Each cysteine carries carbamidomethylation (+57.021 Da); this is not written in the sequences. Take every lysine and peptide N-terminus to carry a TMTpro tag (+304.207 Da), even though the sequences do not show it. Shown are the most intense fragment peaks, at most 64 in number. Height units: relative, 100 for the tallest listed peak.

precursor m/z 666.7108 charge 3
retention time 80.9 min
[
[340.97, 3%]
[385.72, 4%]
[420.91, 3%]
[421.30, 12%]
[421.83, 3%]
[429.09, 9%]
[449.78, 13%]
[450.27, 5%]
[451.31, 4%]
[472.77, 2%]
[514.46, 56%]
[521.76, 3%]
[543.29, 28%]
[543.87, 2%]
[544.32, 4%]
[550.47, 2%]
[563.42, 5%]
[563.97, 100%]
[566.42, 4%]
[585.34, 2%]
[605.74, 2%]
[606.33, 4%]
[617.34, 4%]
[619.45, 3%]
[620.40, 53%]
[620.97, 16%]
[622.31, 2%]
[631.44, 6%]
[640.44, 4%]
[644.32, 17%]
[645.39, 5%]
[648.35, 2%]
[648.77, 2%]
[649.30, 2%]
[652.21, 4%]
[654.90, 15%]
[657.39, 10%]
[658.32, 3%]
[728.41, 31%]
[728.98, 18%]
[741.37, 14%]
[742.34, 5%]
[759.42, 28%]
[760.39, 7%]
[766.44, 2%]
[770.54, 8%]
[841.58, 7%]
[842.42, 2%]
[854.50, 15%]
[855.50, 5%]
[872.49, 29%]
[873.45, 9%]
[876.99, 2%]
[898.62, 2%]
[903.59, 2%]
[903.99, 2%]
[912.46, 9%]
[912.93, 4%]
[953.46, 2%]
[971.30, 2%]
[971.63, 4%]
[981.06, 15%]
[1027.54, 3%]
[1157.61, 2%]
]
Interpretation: GVPVLAGEVIDTPEAAR (0.99)
Modified residues: only the fixed ones
Mass error: -0.6 ppm
Cleavages seen: 11 of 16
Neutral mass: 1997.111 Da
Termini: one end was not made by the enzyme
Order taken from the database: G1-V4, P13-A15
Fragment assignments: 421.30 -> b6 2+ | 449.78 -> b7 2+ | 514.46 -> b8 2+ | 543.29 -> y5 | 563.97 -> b9 2+ | 620.40 -> b10 2+ | 644.32 -> y6 | 645.39 -> y6 13C | 657.39 -> b4 | 658.32 -> b4 13C | 728.41 -> b12 2+ | 741.37 -> y7-H2O | 759.42 -> y7 | 770.54 -> b5 | 841.58 -> b6 | 842.42 -> b6 13C | 854.50 -> y8-H2O | 855.50 -> y8-H2O 13C | 872.49 -> y8 | 873.45 -> y8 13C | 876.99 -> b15 2+ | 898.62 -> b7 | 912.46 -> b16 2+ | 971.63 -> y9 | 1027.54 -> b8 | 1157.61 -> y11

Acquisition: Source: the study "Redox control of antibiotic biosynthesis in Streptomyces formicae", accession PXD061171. organism=Streptomyces formicae. Sample conditions: material: whole-cell biomass; medium: SFM agar; time: 5 days growth. The digestion used trypsin. Data were collected with CID fragmentation on Orbitrap Eclipse. MS2 resolution: low (0.5 m/z tolerance).